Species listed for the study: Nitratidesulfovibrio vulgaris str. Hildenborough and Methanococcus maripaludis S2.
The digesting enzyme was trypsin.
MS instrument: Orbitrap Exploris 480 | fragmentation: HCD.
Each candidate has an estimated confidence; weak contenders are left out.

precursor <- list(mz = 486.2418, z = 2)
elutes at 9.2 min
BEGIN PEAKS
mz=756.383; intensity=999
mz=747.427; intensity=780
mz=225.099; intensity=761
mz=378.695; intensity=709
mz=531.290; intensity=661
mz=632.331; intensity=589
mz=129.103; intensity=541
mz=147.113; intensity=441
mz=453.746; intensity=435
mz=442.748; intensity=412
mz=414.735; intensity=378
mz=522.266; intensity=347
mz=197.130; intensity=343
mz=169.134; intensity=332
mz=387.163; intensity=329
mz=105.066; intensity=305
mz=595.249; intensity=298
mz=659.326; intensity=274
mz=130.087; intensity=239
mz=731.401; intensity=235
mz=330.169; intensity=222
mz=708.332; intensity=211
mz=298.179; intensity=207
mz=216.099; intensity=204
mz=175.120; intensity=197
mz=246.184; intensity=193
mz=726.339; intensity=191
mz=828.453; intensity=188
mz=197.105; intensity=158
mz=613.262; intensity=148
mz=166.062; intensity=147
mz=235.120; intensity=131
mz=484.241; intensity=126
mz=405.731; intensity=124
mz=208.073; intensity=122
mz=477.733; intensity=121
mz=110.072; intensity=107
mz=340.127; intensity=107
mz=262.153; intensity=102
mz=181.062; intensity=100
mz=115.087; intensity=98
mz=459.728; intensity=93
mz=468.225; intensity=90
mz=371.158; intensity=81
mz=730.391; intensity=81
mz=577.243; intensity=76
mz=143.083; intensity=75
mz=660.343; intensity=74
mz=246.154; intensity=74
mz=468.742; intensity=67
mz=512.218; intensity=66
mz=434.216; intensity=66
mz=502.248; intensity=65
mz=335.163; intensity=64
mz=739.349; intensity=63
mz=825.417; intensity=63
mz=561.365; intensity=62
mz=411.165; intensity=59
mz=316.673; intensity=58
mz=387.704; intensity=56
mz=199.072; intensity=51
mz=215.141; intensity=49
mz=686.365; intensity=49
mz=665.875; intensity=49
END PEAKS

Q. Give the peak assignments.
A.
m/z 175.120: y(1) +R
m/z 246.154: y(2) +A
m/z 522.266: y(4) +FE
m/z 659.326: y(5) +H
m/z 330.169: y(5)^2
m/z 756.383: y(6) +P
m/z 378.695: y(6)^2
m/z 216.099: b(2) +SQ
m/z 739.349: y(6)-NH3
m/z 434.216: y(7)-NH3^2
m/z 199.072: b(2)-NH3
m/z 477.733: parent-NH3^2
m/z 110.072: imm H

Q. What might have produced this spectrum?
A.
1) SQPHFEAR (confident)
Probably mixed in: SHDATTLVK, charge 2, m/z 486.26; its peaks: y(1) 147.113, b(2) 225.099, y(2) 246.184, b(3) 340.127, b(4) 411.165, y(5) 561.365, b(6) 613.262, y(7) 747.427, b(8) 825.417